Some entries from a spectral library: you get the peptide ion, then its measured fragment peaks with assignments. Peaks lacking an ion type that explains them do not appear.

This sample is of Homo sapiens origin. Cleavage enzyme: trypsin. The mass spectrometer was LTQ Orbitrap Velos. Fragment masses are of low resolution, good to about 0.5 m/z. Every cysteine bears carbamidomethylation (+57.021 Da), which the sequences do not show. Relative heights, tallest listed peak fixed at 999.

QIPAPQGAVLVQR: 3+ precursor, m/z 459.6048
175.08 264 y1
303.26 229 y2
382.33 493 b8++
402.31 999 y3
410.34 142 b4
431.58 793 b9++
488.32 301 b10++
515.38 626 y4
568.43 506 y11++
614.21 436 y5
615.34 146 y5 isotope
742.42 163 y7
Confidence: 99%